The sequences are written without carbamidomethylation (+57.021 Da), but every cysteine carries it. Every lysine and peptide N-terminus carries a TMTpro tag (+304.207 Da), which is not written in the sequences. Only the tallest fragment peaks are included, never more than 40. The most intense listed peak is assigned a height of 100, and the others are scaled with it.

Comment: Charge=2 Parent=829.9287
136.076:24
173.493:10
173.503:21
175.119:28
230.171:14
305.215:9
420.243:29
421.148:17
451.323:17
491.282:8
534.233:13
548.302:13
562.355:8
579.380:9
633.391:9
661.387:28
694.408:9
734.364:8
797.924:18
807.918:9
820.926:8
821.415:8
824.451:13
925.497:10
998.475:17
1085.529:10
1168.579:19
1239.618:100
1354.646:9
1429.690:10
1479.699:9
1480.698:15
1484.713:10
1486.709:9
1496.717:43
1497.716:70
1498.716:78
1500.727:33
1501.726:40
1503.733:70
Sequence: DAGIYTCIATNR (confidence 99%)
Modifications: only the fixed ones
Monoisotopic mass: 1657.8418 Da
Error: +0.6 ppm
Explained intensity: 39%
Observed mass: 1657.843 Da
Order not shown by the fragments: I8-N11
Annotated peaks:
136.076  Y immonium
175.119  y1
305.215  cleaved tag
420.243  b1
491.282  b2
548.302  b3
633.391  a4
661.387  b4
734.364  y6
820.926  prec-H2O²⁺
821.415  prec-NH3²⁺
824.451  b5
925.497  b6
998.475  y8
1085.529  b7
1168.579  y10
1239.618  y11

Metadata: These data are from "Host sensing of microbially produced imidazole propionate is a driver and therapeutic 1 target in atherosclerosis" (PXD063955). Biological source: Mus musculus. Protease used: trypsin. Note that the data were acquired on Orbitrap Fusion with HCD fragmentation.